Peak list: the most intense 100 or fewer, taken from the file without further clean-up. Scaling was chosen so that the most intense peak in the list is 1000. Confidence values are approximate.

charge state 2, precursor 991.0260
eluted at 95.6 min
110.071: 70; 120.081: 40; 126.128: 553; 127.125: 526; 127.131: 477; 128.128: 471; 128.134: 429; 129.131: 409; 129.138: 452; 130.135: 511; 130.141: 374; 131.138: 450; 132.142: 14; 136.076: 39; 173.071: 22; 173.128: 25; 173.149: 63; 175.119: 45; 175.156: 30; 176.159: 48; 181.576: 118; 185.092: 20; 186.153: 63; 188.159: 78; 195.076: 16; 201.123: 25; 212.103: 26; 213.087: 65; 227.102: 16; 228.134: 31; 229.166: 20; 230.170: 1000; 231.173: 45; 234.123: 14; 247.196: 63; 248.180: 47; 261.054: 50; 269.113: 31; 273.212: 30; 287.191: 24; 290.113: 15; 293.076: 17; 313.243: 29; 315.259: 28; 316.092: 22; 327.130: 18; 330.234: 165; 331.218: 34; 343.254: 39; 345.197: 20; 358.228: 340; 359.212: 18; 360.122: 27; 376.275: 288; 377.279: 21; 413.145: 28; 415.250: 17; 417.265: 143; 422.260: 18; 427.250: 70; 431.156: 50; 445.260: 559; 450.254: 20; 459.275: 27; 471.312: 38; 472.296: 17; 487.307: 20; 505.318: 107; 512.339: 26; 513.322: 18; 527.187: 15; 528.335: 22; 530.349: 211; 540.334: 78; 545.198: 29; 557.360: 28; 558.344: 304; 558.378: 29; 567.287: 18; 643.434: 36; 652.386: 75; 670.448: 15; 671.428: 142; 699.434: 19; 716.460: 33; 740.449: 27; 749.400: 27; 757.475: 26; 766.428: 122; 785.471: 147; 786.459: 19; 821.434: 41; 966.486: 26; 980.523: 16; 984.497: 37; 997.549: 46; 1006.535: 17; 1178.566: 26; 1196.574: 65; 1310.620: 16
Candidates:
1. (tmt)-QSIINPDW(diox)NFEK(tmt) (confidence 90%)
PTMs: a TMT 6/10/11-plex tag on the N-terminus, dioxidation on W8 and a TMT 6/10/11-plex tag on K12; Elemental formula: C84[13C]8H139N19[15N]2O27; Calculated monoisotopic mass: 1980.0358 Da; Explained intensity: 85%; Backbone bonds with an ion: 10 of 11; From protein: Vesicle-fusing ATPase (Nsf, P46460); Position in protein: 206-217; Species: Mus musculus; Order not fixed by the main ion series: P6-D7
Peak identities: cleaved tag at 230.170, b2 at 445.260, reporter ion at 126.128, reporter ion at 127.125, reporter ion at 130.135, reporter ion at 127.131, reporter ion at 128.128, reporter ion at 129.138, reporter ion at 131.138, reporter ion at 128.134, reporter ion at 129.131, reporter ion at 130.141, b1 at 358.228, b3 at 558.344, y1 at 376.275, a3 at 530.349, a1 at 330.234, b5 at 785.471, a2 at 417.265, b4 at 671.428, y4 at 766.428, y2 at 505.318, b3-H2O at 540.334, y3 at 652.386, b2-H2O at 427.250, y7 at 1196.574, PD internal at 213.087, PDW(diox) internal at 431.156, b7 at 997.549, cleaved tag iso1 at 231.173, immonium F at 120.081, y5 at 984.497, a4 at 643.434, IN internal at 228.134, NPDW(diox) internal at 545.198, y4-NH3 at 749.400, y5-H2O at 966.486, a5 at 757.475, NP internal at 212.103, y7-H2O at 1178.566, SI-CO internal at 173.128, SI internal at 201.123, y1 iso1 at 377.279, PD-CO internal at 185.092, y2-H2O at 487.307, NPD internal at 327.130, y8 at 1310.620, b7-NH3 at 980.523, reporter ion iso1 at 132.142

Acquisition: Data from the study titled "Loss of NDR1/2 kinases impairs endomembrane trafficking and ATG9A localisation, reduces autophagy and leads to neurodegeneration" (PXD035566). Source species: Mus musculus. The sample: strain: C57BL/6J background; material: hippocampus; time: postnatal day 20; extract: total proteome (phospho-enrichment flow-through), high-pH reversed-phase fraction; tmt mix: 5 control and 5 Ndr1/2 double knockout hippocampi; fraction: high-pH fraction 4. For digestion, trypsin was used. The instrument was Orbitrap Eclipse, and the fragmentation method was HCD.